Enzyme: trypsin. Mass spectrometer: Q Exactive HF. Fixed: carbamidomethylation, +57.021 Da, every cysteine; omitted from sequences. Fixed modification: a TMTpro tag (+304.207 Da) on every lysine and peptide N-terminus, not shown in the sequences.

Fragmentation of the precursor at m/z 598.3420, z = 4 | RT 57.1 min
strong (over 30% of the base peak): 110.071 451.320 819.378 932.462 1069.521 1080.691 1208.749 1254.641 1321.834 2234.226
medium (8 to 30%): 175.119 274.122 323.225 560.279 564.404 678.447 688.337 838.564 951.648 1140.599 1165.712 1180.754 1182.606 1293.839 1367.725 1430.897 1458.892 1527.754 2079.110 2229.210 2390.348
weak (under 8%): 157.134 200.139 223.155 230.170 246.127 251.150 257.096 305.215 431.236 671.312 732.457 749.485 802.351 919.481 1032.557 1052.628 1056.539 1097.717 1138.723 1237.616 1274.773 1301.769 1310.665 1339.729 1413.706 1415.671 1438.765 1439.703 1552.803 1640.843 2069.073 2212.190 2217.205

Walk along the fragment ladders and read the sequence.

Neutral mass 2389.339 Da (precursor m/z 598.3420, 4+).

Stepping through the y ions from the C-terminus, beginning from water plus a proton (19.018):
y1 175.119: +156.101 = R
y3 431.236: +256.117 = a gap consistent with Q + Q
y4 560.279: +129.043 = E
y5 688.337: +128.058 = Q
y6 819.378: +131.041 = M
y7 932.462: +113.084 = L/I
y8 1069.521: +137.059 = H
y9 1182.606: +113.085 = L/I
y10 1310.665: +128.059 = Q
y11 1439.703: +129.038 = E
y12 1552.803: +113.100 = L/I
Last y -> MH+ (whole peptide): 837.54 = a gap, perhaps K(+304.21) + T, after taking off the terminal +304.21

b ladder (N-terminus first), start = proton (1.007):
b2 838.564: +837.557 = a gap, perhaps K(+304.21) + T, after taking off the terminal +304.21
b3 951.648: +113.084 = L/I
b4 1080.691: +129.043 = E
b5 1208.749: +128.058 = Q
b6 1321.834: +113.085 = L/I
b7 1458.892: +137.058 = H

Putting the steps together: {837.557}LEQLHLMQE{256.117}R. This is not a full sequence. L stands for leucine or isoleucine, which have the same mass.

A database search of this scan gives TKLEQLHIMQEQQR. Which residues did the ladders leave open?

Gap 837.557 -> (+304.21)-TK(+304.21) (837.557)
Gap 256.117 -> QQ (256.117)
The peptide's calculated mass is 2389.340 Da.

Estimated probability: 0.99
Annotated peaks: 110.071 imm H; 175.119 y_1; 223.155 internal LH-CO; 251.150 internal LH; 305.215 whole tag; 431.236 y_3; 560.279 y_4; 671.312 y_5-NH3; 688.337 y_5; 802.351 y_6-NH3; 819.378 y_6; 838.564 b_2; 932.462 y_7; 951.648 b_3; 1069.521 y_8; 1080.691 b_4; 1180.754 a_5; 1182.606 y_9; 1208.749 b_5; 1293.839 a_6; 1310.665 y_10; 1321.834 b_6; 1430.897 a_7; 1439.703 y_11; 1458.892 b_7; 1552.803 y_12; 2390.348 precursor